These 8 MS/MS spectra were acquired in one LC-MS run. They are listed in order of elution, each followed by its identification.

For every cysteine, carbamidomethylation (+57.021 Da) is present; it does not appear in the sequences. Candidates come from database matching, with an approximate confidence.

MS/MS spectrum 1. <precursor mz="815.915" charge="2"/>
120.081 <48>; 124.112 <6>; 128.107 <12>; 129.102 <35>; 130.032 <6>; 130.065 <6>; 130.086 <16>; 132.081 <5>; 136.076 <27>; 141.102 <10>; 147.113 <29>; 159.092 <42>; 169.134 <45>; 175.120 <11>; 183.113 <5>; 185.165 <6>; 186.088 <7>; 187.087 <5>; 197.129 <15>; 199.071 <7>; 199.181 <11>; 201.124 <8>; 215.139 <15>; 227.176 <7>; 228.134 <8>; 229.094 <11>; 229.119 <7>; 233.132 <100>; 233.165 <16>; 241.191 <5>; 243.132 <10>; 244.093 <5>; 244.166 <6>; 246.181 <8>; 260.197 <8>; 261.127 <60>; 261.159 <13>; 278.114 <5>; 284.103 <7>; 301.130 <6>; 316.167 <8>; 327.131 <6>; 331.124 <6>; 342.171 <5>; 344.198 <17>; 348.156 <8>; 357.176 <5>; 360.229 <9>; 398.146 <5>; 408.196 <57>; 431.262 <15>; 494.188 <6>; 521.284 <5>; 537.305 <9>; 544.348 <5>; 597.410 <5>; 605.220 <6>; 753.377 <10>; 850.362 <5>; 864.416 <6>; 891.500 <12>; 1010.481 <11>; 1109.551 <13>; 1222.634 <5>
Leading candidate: M(ox)IFIVEQSENYIK with an M+1 precursor 99%
Source protein: Elongation factor P (efp, Q73P31)
Order not shown by the fragments: M1-I2, E6-Q7, S8-E9, N10-Y11
Peak assignments: {"imm F": 120.081, "y1-18": 129.102, "y1-17": 130.086, "imm Y": 136.076, "y1": 147.113, "b2-64": 197.129, "int(VE-28)": 201.124, "int(VE)": 229.119, "a2": 233.132, "int(IF-28)": 233.165, "int(EN)": 244.093, "y2": 260.197, "b2": 261.127, "int(IF)": 261.159, "int(NY)": 278.114, "int(SEN)": 331.124, "b3-64": 344.198, "int(VEQ)": 357.176, "int(FIV)": 360.229, "b3": 408.196, "int(SENY)": 494.188, "b4": 521.284, "y4": 537.305, "y6": 753.377, "y7-17": 864.416, "y8": 1010.481, "y9": 1109.551, "y10": 1222.634}

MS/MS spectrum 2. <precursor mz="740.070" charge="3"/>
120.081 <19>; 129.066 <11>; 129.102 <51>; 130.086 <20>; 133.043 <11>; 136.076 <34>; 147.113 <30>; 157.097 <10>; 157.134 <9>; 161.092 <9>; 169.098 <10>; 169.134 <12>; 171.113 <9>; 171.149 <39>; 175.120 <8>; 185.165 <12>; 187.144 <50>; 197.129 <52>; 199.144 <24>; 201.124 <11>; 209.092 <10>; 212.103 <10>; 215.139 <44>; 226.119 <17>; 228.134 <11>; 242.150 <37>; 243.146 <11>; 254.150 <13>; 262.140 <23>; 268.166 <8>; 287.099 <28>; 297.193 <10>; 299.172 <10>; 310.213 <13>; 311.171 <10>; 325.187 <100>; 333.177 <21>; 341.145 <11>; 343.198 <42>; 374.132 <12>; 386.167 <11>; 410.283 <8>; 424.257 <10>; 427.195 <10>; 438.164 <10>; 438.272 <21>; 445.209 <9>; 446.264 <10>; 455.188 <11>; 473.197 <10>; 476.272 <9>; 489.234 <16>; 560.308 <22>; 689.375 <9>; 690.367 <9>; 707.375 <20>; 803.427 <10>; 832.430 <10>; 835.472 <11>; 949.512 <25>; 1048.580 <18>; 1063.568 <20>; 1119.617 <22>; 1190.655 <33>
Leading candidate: GALTIVGGGDSVAAVNKFNLADK with an M+1 precursor 99%
Source protein: Phosphoglycerate kinase (pgk, P62421)
Order not shown by the fragments: G1-A2, I5-V12
Peak assignments: {"imm F": 120.081, "b2": 129.066, "y1-18": 129.102, "y1-17": 130.086, "y1": 147.113, "int(VG)": 157.097, "int(VA)": 171.113, "int(LT-28)": 187.144, "int(LT-18)": 197.129, "int(LT)": 215.139, "int(NL)": 228.134, "b3": 242.150, "int(NK)": 243.146, "y2": 262.140, "int(GGGD)": 287.099, "int(NLA)": 299.172, "b4-18": 325.187, "y3": 333.177, "b4": 343.198, "b5-18": 438.272, "y4": 446.264, "y5": 560.308, "y6": 707.375, "y7": 835.472, "y8": 949.512, "y9": 1048.580, "y10": 1119.617, "y11": 1190.655}

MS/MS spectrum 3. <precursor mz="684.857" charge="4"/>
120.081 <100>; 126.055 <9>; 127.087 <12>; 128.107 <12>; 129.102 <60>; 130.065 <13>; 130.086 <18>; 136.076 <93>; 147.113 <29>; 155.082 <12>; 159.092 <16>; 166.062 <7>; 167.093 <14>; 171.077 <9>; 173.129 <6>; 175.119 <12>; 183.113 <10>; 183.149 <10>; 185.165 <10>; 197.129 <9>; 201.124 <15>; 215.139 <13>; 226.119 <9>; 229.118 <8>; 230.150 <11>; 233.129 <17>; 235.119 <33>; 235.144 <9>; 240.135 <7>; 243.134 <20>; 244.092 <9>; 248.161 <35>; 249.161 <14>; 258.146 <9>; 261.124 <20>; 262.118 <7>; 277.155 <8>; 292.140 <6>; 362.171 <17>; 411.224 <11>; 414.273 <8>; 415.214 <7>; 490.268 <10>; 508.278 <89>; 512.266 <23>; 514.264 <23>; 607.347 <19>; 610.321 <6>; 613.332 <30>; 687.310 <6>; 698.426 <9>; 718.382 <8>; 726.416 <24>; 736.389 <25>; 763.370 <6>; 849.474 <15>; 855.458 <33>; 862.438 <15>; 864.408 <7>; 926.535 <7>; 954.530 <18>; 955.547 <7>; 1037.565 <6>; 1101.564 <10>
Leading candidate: IRDEVIEVM(ox)KEWGGEVIEVPYTK with an M+1 precursor 98%
Source protein: phosphoenolpyruvate mutase (TDE_1413, Q73MU4)
Order not shown by the fragments: I1-E4, K10-V16
Peak assignments: {"b2-17^2": 127.087, "y1-18": 129.102, "y1-17": 130.086, "imm Y": 136.076, "y1": 147.113, "imm W": 159.092, "int(VP)": 197.129, "int(EV-28)": 201.124, "int(IE-28)": 215.139, "int(EV)": 229.118, "y2-18": 230.150, "int(PY-28)": 233.129, "int(KE-18)": 240.135, "int(IE)": 243.134, "int(GGE)": 244.092, "y2": 248.161, "int(KE)": 258.146, "int(PY)": 261.124, "int(PYT)": 362.171, "y3": 411.224, "y4-18": 490.268, "y4": 508.278, "b4": 514.264, "y5": 607.347, "b5": 613.332, "a6": 698.426, "y6-18": 718.382, "b6": 726.416, "y6": 736.389, "y7": 849.474, "b7": 855.458, "a8": 926.535, "b8": 954.530, "b9-64": 1037.565, "b9": 1101.564}

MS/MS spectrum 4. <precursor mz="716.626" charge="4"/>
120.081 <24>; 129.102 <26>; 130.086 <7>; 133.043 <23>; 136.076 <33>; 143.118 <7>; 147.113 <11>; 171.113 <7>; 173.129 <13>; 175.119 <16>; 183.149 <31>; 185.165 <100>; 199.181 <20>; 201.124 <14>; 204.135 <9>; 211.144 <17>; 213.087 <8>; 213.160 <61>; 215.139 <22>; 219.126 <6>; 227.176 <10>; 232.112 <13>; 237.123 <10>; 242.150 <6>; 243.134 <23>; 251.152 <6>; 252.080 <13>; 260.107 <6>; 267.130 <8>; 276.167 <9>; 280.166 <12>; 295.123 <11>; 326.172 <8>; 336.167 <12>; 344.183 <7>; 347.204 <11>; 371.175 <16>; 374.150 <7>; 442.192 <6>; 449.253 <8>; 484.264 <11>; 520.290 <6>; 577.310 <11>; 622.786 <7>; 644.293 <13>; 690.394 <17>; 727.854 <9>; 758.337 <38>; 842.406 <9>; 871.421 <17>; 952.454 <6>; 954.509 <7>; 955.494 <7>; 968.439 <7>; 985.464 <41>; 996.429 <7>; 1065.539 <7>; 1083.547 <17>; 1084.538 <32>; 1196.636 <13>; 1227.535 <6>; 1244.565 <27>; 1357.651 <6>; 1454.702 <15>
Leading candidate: VLIETYPTHIAGLPICVNINCHATR with an M+1 precursor 99%
Source protein: Hydro-lyase, tartrate/fumarate family, alpha subunit (TDE_1520, Q73MI8)
Order not shown by the fragments: V1-L2, I3-L13
Peak assignments: {"imm C(cam)": 133.043, "imm Y": 136.076, "int(GL-28)": 143.118, "int(GL)": 171.113, "y1": 175.119, "int(LP-28)": 183.149, "a2": 185.165, "int(LI-28)": 199.181, "int(LP)": 211.144, "b2": 213.160, "int(IE-28)": 215.139, "int(LI)": 227.176, "int(CV-28)": 232.112, "int(IAG)": 242.150, "int(IE)": 243.134, "int(HI)": 251.152, "int(CV)": 260.107, "y2": 276.167, "int(IET-18)": 326.172, "int(PTH)": 336.167, "int(IET)": 344.183, "y3": 347.204, "int(PIC)": 371.175, "int(CVN)": 374.150, "int(PTHI)": 449.253, "y4": 484.264, "int(PTHIA)": 520.290, "int(PTHIAG)": 577.310, "y10^2": 622.786, "y5": 644.293, "y12^2": 727.854, "y6": 758.337, "y7": 871.421, "y8-17": 968.439, "y8": 985.464, "y9": 1084.538, "y10-17": 1227.535, "y10": 1244.565, "y11": 1357.651, "y12": 1454.702}

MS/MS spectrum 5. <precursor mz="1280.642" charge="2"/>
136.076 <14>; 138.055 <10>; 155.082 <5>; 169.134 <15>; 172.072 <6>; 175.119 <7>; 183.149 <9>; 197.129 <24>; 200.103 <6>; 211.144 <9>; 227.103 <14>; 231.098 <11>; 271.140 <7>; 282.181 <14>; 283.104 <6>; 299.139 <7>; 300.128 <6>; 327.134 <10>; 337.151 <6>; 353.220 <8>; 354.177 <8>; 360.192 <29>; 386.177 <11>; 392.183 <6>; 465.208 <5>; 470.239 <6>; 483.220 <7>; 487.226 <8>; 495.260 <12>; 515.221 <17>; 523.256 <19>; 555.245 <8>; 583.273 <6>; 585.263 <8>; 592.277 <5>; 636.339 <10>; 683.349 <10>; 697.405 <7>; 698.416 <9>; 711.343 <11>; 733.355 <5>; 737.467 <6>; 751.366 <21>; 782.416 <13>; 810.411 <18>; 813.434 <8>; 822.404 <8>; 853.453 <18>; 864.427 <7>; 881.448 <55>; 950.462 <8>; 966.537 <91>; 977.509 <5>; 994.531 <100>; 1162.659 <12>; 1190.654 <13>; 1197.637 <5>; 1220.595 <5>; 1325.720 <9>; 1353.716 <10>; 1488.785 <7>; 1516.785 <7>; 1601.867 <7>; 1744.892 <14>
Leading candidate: NDREPVVAIPVYYLDAQGNVTEP with an M+1 precursor 90%
Source protein: Lipoprotein (TDE_2211, Q73KK7)
Order not shown by the fragments: N1-R3, P5-V6, P10-V11, L14-D15, A16-P23
Peak assignments: {"imm Y": 136.076, "y2-18": 227.103, "int(GNV)": 271.140, "int(AIP)": 282.181, "int(QGN)": 300.128, "int(PVY)": 360.192, "b3": 386.177, "int(YLD)": 392.183, "a4": 487.226, "b4": 515.221, "int(PVYY)": 523.256, "int(YYLD)": 555.245, "int(PVYYL)": 636.339, "a6": 683.349, "b6": 711.343, "int(PVYYLD)": 751.366, "a7": 782.416, "b7": 810.411, "a8": 853.453, "b8-17": 864.427, "b8": 881.448, "a9": 966.537, "b9-17": 977.509, "b9": 994.531, "a11": 1162.659, "b11": 1190.654, "a12": 1325.720, "b12": 1353.716, "a13": 1488.785, "b13": 1516.785, "b15": 1744.892}

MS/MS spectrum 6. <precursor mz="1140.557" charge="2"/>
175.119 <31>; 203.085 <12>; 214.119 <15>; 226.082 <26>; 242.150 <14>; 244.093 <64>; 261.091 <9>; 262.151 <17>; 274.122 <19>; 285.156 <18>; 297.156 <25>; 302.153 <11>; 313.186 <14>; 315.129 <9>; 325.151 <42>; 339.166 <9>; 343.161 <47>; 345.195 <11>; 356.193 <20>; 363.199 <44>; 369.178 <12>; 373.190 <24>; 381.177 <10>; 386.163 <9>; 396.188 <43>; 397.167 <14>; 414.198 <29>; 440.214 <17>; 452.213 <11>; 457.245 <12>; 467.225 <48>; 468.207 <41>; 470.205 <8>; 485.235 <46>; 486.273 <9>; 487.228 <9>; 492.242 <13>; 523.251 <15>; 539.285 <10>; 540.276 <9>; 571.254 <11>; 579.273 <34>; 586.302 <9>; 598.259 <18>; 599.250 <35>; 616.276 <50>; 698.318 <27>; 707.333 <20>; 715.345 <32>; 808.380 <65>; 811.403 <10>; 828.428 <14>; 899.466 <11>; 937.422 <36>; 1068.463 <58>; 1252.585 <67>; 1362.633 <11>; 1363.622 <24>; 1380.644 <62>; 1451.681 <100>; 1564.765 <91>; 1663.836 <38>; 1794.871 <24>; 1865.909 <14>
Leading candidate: ENVAAMVLAQIAMETQSETSR with an M+1 precursor 99%
Source protein: Lipoprotein (TDE_2390, Q73JM7)
Order not shown by the fragments: E1-N2, I11-A12
Peak assignments: {"y1": 175.119, "int(AM)": 203.085, "int(NV)": 214.119, "b2-18": 226.082, "int(QI)": 242.150, "b2": 244.093, "int(ME)": 261.091, "y2": 262.151, "int(AAM)": 274.122, "int(NVA)": 285.156, "int(AMV)": 302.153, "int(LAQ)": 313.186, "b3-18": 325.151, "b3": 343.161, "int(NVAA)": 356.193, "y3": 363.199, "int(VAAM)": 373.190, "b4-18": 396.188, "b4-17": 397.167, "b4": 414.198, "b5-18": 467.225, "b5-17": 468.207, "b5": 485.235, "y4": 492.242, "y5": 579.273, "b6-18": 598.259, "b6-17": 599.250, "b6": 616.276, "b7-17": 698.318, "y6": 707.333, "b7": 715.345, "y7": 808.380, "b8-17": 811.403, "b8": 828.428, "b9": 899.466, "y8": 937.422, "y9": 1068.463, "y11": 1252.585, "y12-18": 1362.633, "y12-17": 1363.622, "y12": 1380.644, "y13": 1451.681, "y14": 1564.765, "y15": 1663.836, "y16": 1794.871, "y17": 1865.909}

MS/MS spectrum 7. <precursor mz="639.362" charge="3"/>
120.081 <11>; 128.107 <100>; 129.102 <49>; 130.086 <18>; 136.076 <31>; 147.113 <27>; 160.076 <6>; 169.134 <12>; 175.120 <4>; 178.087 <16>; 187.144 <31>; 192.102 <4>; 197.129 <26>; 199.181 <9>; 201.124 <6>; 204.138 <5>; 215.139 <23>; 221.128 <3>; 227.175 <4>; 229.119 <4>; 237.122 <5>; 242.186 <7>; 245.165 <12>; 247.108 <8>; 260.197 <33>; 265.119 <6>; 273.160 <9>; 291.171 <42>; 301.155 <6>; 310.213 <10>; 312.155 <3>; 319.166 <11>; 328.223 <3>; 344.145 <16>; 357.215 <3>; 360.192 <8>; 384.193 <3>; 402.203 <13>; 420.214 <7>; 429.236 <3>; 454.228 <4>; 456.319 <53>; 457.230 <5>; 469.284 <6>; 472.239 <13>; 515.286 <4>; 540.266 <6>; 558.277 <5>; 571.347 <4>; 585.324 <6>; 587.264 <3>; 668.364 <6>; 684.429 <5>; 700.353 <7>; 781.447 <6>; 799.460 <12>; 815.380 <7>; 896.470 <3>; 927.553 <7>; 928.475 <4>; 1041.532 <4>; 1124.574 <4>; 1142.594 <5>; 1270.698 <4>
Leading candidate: (ac)-LYTLIDDIKDLDPVIK 90%
Source protein: Transcription elongation factor GreA (greA, Q73J81)
Order not shown by the fragments: L1-Y2, D6-I8, P13-V14
Peak assignments: {"a1": 128.107, "y1-18": 129.102, "y1-17": 130.086, "imm Y": 136.076, "y1": 147.113, "int(PV-28)": 169.134, "int(TL-28)": 187.144, "int(PV)": 197.129, "int(LI-28)": 199.181, "int(ID-28)": 201.124, "int(TL)": 215.139, "int(LI)": 227.175, "int(ID)": 229.119, "int(YT-28)": 237.122, "y2-18": 242.186, "int(YT-18)": 247.108, "y2": 260.197, "int(YT)": 265.119, "a2": 291.171, "b2-18": 301.155, "int(PVI)": 310.213, "int(DPV)": 312.155, "b2": 319.166, "int(TLI)": 328.223, "int(IDD)": 344.145, "int(DIK)": 357.215, "b3-18": 402.203, "b3": 420.214, "y4": 456.319, "int(LIDD)": 457.230, "int(DDIK)": 472.239, "b4-18": 515.286, "y5": 571.347, "y6": 684.429, "y7-18": 781.447, "y7": 799.460, "y8": 927.553, "y11": 1270.698}

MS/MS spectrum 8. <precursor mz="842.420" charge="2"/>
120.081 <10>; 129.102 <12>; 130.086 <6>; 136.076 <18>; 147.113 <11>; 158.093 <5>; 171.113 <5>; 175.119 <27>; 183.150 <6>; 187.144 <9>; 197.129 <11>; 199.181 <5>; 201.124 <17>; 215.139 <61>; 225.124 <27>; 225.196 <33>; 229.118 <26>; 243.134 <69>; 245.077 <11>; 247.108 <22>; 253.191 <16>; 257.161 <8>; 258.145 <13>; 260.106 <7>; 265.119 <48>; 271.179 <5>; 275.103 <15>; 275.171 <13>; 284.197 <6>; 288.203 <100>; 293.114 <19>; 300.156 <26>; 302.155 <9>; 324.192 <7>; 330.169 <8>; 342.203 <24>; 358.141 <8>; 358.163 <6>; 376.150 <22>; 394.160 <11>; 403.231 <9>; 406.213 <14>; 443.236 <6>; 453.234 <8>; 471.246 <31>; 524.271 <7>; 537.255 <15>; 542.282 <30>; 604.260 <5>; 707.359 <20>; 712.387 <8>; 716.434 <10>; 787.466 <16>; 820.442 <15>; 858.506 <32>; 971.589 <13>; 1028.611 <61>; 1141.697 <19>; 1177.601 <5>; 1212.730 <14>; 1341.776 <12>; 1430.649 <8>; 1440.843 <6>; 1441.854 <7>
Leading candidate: (ac)-SYTLDEIIGLMMQK 85% or another sequence or form 15%
Source protein: Uncharacterized protein (TDE_1247, Q73NA8)
Order not shown by the fragments: S1-Y2, D5-I7, G9-L10
Peak assignments: {"y1-18": 129.102, "y1-17": 130.086, "imm Y": 136.076, "y1": 147.113, "y2-18": 257.161, "y2-17": 258.145, "a2": 265.119, "b2-18": 275.103, "y2": 275.171, "int(IIG)": 284.197, "b2": 293.114, "int(GLM)": 302.155, "int(TLD)": 330.169, "int(LDE)": 358.163, "b3-18": 376.150, "b3": 394.160, "y3": 406.213, "int(LDEI)": 471.246, "y4": 537.255, "b5-18": 604.260, "y6": 707.359, "y7": 820.442, "y10": 1177.601}

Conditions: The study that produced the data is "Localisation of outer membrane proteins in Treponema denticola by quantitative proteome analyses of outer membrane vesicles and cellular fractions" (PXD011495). The origin of the sample is Treponema denticola ATCC 35405. The sample: strain: ATCC 35405. Digestion of the proteins employed trypsin. Fragmentation by HCD; spectra measured on Q Exactive.